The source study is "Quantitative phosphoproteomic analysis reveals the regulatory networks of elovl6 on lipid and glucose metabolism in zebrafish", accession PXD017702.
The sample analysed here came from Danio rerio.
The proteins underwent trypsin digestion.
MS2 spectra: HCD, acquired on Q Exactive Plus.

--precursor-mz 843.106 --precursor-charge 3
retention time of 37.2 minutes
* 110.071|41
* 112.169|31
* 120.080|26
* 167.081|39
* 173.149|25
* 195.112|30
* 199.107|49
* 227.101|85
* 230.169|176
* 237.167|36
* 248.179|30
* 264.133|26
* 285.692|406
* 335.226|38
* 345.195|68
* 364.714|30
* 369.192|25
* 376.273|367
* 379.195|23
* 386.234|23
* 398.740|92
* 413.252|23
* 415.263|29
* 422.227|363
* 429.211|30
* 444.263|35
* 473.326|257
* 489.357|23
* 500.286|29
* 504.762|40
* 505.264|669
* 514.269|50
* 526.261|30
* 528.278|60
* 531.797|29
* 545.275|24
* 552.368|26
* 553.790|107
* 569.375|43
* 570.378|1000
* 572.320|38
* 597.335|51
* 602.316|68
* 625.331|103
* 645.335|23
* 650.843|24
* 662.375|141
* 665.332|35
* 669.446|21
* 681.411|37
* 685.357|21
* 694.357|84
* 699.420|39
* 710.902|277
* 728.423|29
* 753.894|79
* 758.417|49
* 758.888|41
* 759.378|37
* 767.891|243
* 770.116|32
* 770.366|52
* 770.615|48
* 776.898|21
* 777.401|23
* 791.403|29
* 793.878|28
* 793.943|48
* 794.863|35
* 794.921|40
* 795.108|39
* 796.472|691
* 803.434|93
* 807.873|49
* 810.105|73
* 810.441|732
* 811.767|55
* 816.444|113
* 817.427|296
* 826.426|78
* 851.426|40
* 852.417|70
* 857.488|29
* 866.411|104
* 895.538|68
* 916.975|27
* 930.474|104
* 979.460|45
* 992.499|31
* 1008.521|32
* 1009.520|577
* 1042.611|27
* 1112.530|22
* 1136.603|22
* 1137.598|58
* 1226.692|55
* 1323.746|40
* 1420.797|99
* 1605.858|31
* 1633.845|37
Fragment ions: 376.273 y1, 473.326 y2, 237.167 y2 2+, 570.378 y3, 285.692 y3 2+, 699.420 y4, 796.472 y5, 398.740 y5 2+, 895.538 y6, 1042.611 y7, 1226.692 y9, 1323.746 y10, 662.375 y10 2+, 1420.797 y11, 710.902 y11 2+, 345.195 b1, 444.263 b2, 572.320 b3, 728.423 b4, 364.714 b4 2+, 422.227 b5 2+, 866.411 b13 2+, 979.460 b15 2+, 552.368 y3-H2O, 681.411 y4-H2O, 793.943 y13-H3PO4 2+, 826.426 b5-NH3, 1009.520 b7-H3PO4, 505.264 b7-H3PO4 2+, 553.790 b8-H3PO4 2+, 602.316 b9-H3PO4 2+, 650.843 b10-H3PO4 2+, 694.357 b11-H3PO4 2+, 767.891 b12-H3PO4 2+, 807.873 b12-H2O 2+, 1633.845 b13-H3PO4, 817.427 b13-H3PO4 2+, 930.474 b15-H3PO4 2+, 810.441 parent-H3PO4 3+, 195.112 PP internal, 199.107 PE-CO internal, 227.101 PE internal, 379.195 PPPS internal, 429.211 PPSF internal, 526.261 PPPSF internal, 528.278 PPSFV internal, 625.331 PPPSFV internal, 120.080 imm F, 230.169 whole tag
Interpretation: (+229.16)-DVQRDPS(+79.97)PPPSFVPEPPK(+229.16)
Confidence: 99%
PTMs: a TMT 6/10/11-plex tag on the N-terminus, phosphorylation on S7 and a TMT 6/10/11-plex tag on K18
Calculated mass: 2526.2925 Da
Intensity explained: 80%
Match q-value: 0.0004
Observed mass: 2526.296 Da
Order not shown by the fragments: P6-S7, P10-S11